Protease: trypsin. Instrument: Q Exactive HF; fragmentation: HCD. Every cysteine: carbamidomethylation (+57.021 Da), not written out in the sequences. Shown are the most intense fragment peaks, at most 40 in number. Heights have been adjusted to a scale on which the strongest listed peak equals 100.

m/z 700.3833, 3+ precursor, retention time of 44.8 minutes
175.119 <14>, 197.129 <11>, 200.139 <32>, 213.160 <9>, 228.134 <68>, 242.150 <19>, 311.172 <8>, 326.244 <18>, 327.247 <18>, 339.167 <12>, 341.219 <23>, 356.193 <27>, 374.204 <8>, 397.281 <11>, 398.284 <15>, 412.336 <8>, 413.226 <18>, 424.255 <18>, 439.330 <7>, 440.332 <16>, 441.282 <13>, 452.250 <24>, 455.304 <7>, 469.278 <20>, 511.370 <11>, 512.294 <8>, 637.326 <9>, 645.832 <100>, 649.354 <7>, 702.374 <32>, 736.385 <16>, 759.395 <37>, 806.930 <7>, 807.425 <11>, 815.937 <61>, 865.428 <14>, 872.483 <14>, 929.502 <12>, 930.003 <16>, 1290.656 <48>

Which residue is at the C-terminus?
Arginine (R)

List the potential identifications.
GAINIINLPTNLESHVTHR
Probability: 0.99
Other candidates: none found

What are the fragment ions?
* 175.119 = y(1) +R
* 413.226 = y(3) +TH
* 512.294 = y(4) +V
* 649.354 = y(5) +H
* 736.385 = y(6) +S
* 865.428 = y(7) +E
* 1290.656 = y(11)
* 645.832 = y(11)^2
* 702.374 = y(12)^2 +L
* 759.395 = y(13)^2 +N
* 815.937 = y(14)^2 +I
* 872.483 = y(15)^2 +I
* 929.502 = y(16)^2 +N
* 242.150 = b(3) +GAI
* 356.193 = b(4) +N
* 469.278 = b(5) +I
* 806.930 = y(14)-H2O^2
* 807.425 = y(14)-NH3^2
* 339.167 = b(4)-NH3
* 452.250 = b(5)-NH3
* 441.282 = a(5)
* 200.139 = internal IN-CO
* 228.134 = internal IN
* 341.219 = internal INI
* 930.003 = y(16)^2 M+1

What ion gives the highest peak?
m/z 645.832 corresponds to y(11)^2, i.e. the last 11 residues (PTNLESHVTHR), charge 2+.

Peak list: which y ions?
y1, y3, y4, y5, y6, y7, y11, y12, y13, y14, y15 and y16.

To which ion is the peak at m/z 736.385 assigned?
The ion y(6) gives the peak at m/z 736.385; it corresponds to the last 6 residues (SHVTHR), charge 1+.

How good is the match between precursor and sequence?
theoretical_mz=700.3834; error=-0.1 ppm.